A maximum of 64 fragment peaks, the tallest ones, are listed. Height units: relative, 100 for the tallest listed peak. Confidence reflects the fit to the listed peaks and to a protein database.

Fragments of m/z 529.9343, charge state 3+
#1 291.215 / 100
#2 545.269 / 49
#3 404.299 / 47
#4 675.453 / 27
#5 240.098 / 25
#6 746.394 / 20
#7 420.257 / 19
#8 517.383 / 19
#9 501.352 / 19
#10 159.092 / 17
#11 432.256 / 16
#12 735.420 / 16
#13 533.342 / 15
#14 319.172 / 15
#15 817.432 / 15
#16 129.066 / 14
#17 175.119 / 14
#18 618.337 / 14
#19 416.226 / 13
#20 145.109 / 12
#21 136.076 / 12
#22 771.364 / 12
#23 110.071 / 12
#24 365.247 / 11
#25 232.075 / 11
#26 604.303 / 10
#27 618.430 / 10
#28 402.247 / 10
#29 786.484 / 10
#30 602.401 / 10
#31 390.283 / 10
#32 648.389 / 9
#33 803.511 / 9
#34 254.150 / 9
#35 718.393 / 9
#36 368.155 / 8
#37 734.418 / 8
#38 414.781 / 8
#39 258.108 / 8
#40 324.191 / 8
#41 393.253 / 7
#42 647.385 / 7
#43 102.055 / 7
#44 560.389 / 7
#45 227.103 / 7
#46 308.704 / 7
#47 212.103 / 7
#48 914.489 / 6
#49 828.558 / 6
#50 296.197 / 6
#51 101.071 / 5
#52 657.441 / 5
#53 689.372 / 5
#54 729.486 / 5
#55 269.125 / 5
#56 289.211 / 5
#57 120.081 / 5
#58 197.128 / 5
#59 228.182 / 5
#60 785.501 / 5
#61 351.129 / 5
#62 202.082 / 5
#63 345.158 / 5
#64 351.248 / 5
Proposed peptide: (itraq4)-AAEEPEAGAWLGSR, 0.99
PTMs: an iTRAQ 4-plex tag on the N-terminus
Calculated monoisotopic mass: 1586.7811 Da
Error: +0.0 ppm
Explained intensity: 30%
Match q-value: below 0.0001
Taxon: Mus musculus
Observed mass: 1586.781 Da
Order not shown by the fragments: A1-E3, P5-E6, G12-S13
Peaks accounted for: 102.055 = imm(E), 145.109 = tag ion, 159.092 = imm(W), 175.119 = y1, 240.098 = internal EAG-H2O, 258.108 = internal EAG, 319.172 = y3, 416.226 = b3, 432.256 = y4, 545.269 = b4, 618.337 = y5, 689.372 = y6, 746.394 = y7, 771.364 = b6, 817.432 = y8

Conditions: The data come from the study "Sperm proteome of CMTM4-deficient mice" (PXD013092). In terms of species, the sample is from Mus musculus. Cmtm4 knockout mice made by CRISPR-Cas9 show male infertility. Sperm proteins from pooled knockout and wild-type mice were compared by iTRAQ-labelled quantitative proteomics. The sample: material: sperm; itraq mix: Cmtm4 knockout and wild type. The peptides come from proteins digested with trypsin. Which instrument? Q Exactive.